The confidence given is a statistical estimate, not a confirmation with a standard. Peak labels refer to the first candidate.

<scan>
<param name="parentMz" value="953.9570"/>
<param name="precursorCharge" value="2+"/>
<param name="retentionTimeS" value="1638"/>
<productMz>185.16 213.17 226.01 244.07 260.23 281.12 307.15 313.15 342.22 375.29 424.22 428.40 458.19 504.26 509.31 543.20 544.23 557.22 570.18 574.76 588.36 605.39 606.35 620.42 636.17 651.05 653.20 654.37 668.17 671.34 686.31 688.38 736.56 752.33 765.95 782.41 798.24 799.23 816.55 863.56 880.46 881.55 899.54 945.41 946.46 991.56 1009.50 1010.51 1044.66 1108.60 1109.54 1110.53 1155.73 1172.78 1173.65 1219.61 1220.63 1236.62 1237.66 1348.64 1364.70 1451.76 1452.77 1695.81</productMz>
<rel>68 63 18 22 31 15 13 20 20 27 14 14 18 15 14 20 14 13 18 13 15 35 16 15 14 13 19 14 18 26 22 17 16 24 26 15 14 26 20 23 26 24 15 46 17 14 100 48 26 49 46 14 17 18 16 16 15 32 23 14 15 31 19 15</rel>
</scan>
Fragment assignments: y2 +LK = 260.23; y3 +D = 375.29; y4 +E = 504.26; y5 +T = 605.39; y6 +M[Oxidation] = 752.33; y7 +Q = 880.46; y8 +E = 1009.50; y9 +V = 1108.60; y10 +Q = 1236.62; y11 +Q = 1364.70; y12 +S = 1451.76; b2 +VI = 213.17; b3 +E = 342.22; b5 +NS = 543.20; b6 +Q = 671.34; b10 = 1155.73; y5-NH3 = 588.36; y10-NH3 = 1219.61; b7-NH3 = 782.41; a2 = 185.16; p-H2O 2+ = 945.41; y5 isotope = 606.35; y8 isotope = 1010.51; y10-NH3 isotope = 1220.63; y10 isotope = 1237.66; y12 isotope = 1452.77
Best candidate: VIENSQQVEQM[Oxidation]TEDLK - 0.99
Mods: oxidation on M11
Chemical formula: C78H131N21O32S
Calculated mass: 1905.8990 Da
Protein match: Methyl-accepting chemotaxis sensory transducer (Ccel_0496, B8I6I6)
Order not fixed by the main ion series: V1-I2, L15-K16

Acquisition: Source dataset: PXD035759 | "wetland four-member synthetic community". Sample details: organism: Ruminiclostridium cellulolyticum + Desulfovibrio vulgaris + Methanospirillum hungatei + Methanosaeta concilii; strain: H10 + Hildenborough + JF-1 + GP6; material: cells (quad-culture cell pellet); medium: modified VM medium with 10 g/L cellulose. Digestion was done with trypsin. Precursors were fragmented using HCD; instrument: LTQ Orbitrap Elite. Fragments were measured at unit resolution, so match them within 0.5 m/z.